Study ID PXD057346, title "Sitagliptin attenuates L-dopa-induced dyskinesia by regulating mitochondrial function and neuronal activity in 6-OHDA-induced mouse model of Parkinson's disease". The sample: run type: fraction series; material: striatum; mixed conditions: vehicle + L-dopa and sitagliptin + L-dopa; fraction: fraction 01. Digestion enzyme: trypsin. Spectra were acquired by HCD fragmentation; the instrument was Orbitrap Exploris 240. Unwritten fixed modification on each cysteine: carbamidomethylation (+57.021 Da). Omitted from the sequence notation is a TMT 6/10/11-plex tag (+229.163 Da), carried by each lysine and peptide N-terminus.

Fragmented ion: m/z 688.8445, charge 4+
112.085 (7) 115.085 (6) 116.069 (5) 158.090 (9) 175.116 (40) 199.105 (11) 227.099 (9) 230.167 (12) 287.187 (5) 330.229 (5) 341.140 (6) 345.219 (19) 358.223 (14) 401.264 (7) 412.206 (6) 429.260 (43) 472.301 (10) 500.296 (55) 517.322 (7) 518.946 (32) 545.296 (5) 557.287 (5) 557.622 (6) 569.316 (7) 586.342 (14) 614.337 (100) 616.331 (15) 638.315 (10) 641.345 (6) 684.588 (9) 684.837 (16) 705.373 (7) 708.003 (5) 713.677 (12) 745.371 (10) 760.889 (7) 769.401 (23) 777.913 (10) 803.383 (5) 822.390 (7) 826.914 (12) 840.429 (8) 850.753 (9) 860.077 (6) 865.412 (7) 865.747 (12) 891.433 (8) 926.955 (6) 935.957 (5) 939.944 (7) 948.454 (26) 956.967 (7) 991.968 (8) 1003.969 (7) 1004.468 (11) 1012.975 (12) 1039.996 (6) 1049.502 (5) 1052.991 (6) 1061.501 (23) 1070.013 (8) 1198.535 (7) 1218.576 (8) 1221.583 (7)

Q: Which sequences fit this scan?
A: GAAANPENEDQQQRLREAAEGLR, very strong

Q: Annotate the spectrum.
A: {"imm R-NH3": 112.085, "y1-NH3": 158.090, "y1": 175.116, "internal PE-CO": 199.105, "internal PE": 227.099, "cleaved tag": 230.167, "b1": 287.187, "a2": 330.229, "internal NPE": 341.140, "y3": 345.219, "b2": 358.223, "a3": 401.264, "b3": 429.260, "a4": 472.301, "b4": 500.296, "y13^3": 518.946, "y5": 545.296, "y14^3": 557.287, "y14^3 iso1": 557.622, "a5": 586.342, "b5": 614.337, "y6": 616.331, "y16^3": 638.315, "y11-NH3^2": 641.345, "parent-NH3^4": 684.588, "parent-NH3^4 iso1": 684.837, "y12-NH3^2": 705.373, "y18^3": 713.677, "y7": 745.371, "y13-NH3^2": 769.401, "y13^2": 777.913, "b20^3": 803.383, "b21^3": 822.390, "y14-NH3^2": 826.914, "b7": 840.429, "y15-NH3^2": 891.433, "y16-NH3^2": 948.454, "y16^2": 956.967, "y17-NH3^2": 1012.975, "y18-NH3^2": 1061.501, "y18^2": 1070.013, "b10": 1198.535}

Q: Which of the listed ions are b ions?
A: b1, b2, b3, b4, b5, b7, b10, b20 and b21.

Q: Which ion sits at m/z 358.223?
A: The signal at m/z 358.223 corresponds to b2, namely the first 2 residues (GA), charge 1+.

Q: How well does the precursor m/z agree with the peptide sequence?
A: That is an error of -13.1 ppm, since the calculated m/z is 688.8536.

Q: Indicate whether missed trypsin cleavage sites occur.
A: The number of missed sites is 2: after R14 and R16.